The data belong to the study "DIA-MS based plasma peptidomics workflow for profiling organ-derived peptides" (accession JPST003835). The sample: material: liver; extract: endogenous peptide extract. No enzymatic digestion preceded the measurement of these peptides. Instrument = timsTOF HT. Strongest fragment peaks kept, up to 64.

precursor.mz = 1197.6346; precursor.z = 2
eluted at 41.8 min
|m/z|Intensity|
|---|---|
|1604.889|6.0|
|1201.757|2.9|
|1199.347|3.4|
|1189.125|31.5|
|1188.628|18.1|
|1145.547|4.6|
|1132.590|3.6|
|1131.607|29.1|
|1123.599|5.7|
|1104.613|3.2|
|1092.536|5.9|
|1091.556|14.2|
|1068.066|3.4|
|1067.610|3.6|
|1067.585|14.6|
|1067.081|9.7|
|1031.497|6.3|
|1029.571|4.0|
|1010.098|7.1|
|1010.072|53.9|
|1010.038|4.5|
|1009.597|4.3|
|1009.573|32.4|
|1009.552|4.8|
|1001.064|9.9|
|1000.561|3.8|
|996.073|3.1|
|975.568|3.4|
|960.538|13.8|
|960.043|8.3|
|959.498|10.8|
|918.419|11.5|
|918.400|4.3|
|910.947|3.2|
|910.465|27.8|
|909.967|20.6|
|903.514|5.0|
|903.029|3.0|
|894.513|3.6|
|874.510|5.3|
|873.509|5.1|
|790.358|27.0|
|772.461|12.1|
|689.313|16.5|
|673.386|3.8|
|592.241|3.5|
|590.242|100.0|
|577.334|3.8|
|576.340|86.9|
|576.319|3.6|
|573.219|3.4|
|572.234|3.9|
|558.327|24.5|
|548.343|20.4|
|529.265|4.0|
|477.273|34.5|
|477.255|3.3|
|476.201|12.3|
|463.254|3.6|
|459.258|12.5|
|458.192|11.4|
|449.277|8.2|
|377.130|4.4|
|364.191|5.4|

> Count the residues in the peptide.
It has 21 residues.

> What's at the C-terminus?
Asparagine, written N.

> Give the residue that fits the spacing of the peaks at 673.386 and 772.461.
A difference of 99.075 is observed; it matches valine (V), residue mass 99.068.

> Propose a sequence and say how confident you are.
1. LVTYVPVTTFKNLQTVNVDEN (99%)

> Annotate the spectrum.
377.130  y3
449.277  a4
458.192  y4-H2O
459.258  b4-H2O
463.254  int VTYV
476.201  y4
477.273  b4
548.343  a5
558.327  b5-H2O
572.234  y5-H2O
573.219  y5-NH3
576.340  b5
590.242  y5
673.386  b6
689.313  y6
772.461  b7
790.358  y7
873.509  b8
874.510  b8 M+1
894.513  b16-NH3²⁺
909.967  y16²⁺
910.465  y16²⁺ M+1
918.419  y8
959.498  y17²⁺
960.043  b17²⁺
960.538  b17²⁺ M+1
1000.561  b18-H2O²⁺
1001.064  b18-NH3²⁺
1009.573  b18²⁺
1010.072  b18²⁺ M+1
1031.497  y9
1067.081  b19²⁺
1067.585  b19²⁺ M+1
1091.556  y19²⁺
1131.607  b20²⁺
1132.590  y20-NH3²⁺
1145.547  y10
1188.628  parent-H2O²⁺
1189.125  parent-NH3²⁺
1604.889  b14

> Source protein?
Large ribosomal subunit protein eL31 (Rpl31, P62900), residues 105 to 125.

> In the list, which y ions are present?
y3, y4, y5, y6, y7, y8, y9, y10, y16, y17 and y19.